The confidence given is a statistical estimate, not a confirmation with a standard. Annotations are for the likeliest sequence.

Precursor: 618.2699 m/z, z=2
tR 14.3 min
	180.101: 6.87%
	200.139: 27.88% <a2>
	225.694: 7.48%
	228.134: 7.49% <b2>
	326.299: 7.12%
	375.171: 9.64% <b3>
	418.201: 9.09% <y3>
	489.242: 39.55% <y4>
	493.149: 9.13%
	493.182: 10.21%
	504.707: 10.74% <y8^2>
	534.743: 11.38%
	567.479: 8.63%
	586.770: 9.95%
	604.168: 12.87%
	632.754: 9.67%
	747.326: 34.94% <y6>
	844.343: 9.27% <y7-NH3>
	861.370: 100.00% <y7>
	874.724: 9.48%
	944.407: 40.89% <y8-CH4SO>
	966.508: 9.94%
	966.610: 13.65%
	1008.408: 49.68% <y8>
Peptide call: NLM(+15.99)NEEAENR 99%
Mods: oxidation on M3; Precursor mass error: +0.3 ppm; Share of listed intensity explained: 73%; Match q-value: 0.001; From protein: FHA domain-containing protein (SS50377_18992, V6LD82); Protein positions: 205-214; Measured neutral mass: 1234.525 Da

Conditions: The sample was prepared from Spironucleus salmonicida. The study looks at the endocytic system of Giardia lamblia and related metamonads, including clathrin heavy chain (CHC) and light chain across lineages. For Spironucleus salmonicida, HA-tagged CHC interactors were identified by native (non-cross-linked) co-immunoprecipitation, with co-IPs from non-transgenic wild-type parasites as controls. The sample: extract: native anti-HA co-immunoprecipitation eluate. Enzyme used for proteolysis: trypsin. MS/MS acquired on Orbitrap Fusion Lumos.